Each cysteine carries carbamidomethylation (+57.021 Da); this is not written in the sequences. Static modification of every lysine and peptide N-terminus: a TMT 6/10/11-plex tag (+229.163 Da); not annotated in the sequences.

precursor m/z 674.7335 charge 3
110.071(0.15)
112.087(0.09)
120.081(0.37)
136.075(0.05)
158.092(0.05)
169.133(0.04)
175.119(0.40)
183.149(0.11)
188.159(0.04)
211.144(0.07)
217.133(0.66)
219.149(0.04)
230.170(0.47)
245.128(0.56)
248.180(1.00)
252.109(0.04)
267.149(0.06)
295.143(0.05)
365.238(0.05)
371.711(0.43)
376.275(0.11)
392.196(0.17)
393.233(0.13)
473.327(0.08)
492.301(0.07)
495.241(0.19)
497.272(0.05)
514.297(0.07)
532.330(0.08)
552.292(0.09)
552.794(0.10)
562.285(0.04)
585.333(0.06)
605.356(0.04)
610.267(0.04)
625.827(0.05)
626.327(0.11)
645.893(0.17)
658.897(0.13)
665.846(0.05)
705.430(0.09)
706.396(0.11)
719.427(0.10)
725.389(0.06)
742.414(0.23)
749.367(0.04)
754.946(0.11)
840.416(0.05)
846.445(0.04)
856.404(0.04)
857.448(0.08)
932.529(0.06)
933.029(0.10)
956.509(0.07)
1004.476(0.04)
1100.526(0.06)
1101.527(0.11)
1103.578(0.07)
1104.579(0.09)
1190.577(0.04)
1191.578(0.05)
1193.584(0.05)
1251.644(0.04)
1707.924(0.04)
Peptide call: YVVDKLNFAPLER
Estimated confidence: 99%
Chemical formula: C89[13C]8H154N20[15N]2O24; Explained intensity: 31%; Cleavages seen: 9 of 12; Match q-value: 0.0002; Source protein: Nardilysin (Nrdc, Q8BHG1)
Fragment ions: 230.17 cleaved tag, 175.12 y1, 120.08 immonium F, 645.89 b7++, 393.23 b1, 658.90 y9++, 706.40 b4, 754.95 b9++, 719.43 b8++, 112.09 immonium R-NH3, 532.33 b5++, 492.30 b2, 514.30 y4, 585.33 y5, 136.08 immonium Y, 497.27 y4-NH3, 365.24 a1, 158.09 y1-NH3, 846.45 y7

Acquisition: Organism: Mus musculus. Sample conditions: material: primary lung fibroblasts; tmt channels: control, hypoosmotic, hyperosmotic, low temperature, high temperature (duplicates) mixed in one run. Protein cleavage by trypsin. Instrument: Q Exactive (fragmentation by HCD).